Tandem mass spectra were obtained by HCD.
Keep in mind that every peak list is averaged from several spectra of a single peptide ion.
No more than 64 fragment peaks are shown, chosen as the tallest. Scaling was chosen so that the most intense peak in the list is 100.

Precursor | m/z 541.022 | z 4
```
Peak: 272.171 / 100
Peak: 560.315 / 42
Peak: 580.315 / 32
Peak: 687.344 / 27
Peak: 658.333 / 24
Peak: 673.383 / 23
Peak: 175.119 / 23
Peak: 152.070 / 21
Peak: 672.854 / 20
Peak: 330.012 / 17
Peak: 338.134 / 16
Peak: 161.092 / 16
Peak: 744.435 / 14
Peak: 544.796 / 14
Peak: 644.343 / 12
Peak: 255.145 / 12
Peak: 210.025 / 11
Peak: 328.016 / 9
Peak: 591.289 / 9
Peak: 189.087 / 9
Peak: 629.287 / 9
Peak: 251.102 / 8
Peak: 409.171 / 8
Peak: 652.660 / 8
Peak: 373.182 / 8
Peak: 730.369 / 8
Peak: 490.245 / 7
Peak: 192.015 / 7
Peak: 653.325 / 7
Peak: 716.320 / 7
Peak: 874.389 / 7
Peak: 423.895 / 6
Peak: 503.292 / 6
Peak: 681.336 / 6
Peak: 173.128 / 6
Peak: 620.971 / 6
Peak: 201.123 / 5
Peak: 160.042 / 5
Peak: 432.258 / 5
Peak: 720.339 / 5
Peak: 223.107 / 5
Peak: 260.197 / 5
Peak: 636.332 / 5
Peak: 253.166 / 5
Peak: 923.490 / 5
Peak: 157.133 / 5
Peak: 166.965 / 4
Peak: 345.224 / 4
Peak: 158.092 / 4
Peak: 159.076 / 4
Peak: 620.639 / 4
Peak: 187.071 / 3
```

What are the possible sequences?
TSLRDEN(deam)GQAIRVETSMPR
How sure: near certain, 99%

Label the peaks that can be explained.
175.119 is y1 | 272.171 is y2 | 490.245 is y4 | 591.289 is y5 | 720.339 is y6 | 544.796 is y9^2 | 580.315 is y10^2 | 644.343 is y11^2 | 672.854 is y12^2 | 730.369 is y13^2 | 620.639 is y16^3 | 658.333 is y17^3 | 687.344 is y18^3 | 189.087 is b2 | 874.389 is b8 | 158.092 is y1-17 | 255.145 is y2-17 | 161.092 is a2 | 173.128 is internal-SL-28 | 201.123 is internal-SL | 620.971 is y16^3 13C

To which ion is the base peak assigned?
At m/z 272.171 the ion is y2, which denotes the last 2 residues (PR), charge 1+.